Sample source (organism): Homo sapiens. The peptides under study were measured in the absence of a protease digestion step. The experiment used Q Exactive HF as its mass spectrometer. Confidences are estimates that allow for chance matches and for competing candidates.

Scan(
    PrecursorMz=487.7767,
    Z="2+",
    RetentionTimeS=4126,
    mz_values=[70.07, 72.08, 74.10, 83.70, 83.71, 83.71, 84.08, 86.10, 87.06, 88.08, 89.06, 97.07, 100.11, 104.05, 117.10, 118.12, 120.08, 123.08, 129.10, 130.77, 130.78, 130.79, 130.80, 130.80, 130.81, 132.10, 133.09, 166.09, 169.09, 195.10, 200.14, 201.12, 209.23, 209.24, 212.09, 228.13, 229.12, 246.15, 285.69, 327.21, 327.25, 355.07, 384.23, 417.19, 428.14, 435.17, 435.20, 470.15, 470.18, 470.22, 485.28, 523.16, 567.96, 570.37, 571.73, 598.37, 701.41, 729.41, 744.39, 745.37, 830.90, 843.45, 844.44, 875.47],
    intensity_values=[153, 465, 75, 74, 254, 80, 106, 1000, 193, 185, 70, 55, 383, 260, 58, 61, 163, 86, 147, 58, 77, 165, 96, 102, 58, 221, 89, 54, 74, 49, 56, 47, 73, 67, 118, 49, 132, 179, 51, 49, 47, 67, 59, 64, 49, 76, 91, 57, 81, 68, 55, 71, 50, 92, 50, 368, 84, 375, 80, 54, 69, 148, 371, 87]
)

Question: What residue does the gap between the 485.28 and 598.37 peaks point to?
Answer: The interval measures 113.09 and matches leucine or isoleucine (L/I), residue mass 113.08.

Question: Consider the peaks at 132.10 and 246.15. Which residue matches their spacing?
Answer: The distance between the peaks is 114.05, which fits the residue mass of asparagine (N), 114.04.

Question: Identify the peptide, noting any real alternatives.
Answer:
1. VQRTLMNL (99%)

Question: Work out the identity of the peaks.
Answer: {"imm(V)": 72.08, "imm(L/I)": 86.10, "imm(N)": 87.06, "imm(M)": 104.05, "y1": 132.10, "a2": 200.14, "b2": 228.13, "y2-NH3": 229.12, "y2": 246.15, "b3": 384.23, "b4": 485.28, "a5": 570.37, "b5": 598.37, "a6": 701.41, "b6": 729.41, "b7": 843.45, "y7": 875.47}

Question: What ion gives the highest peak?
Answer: m/z 86.10, ion imm(L/I), the immonium ion of leucine or isoleucine.

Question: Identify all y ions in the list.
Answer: y1, y2 and y7.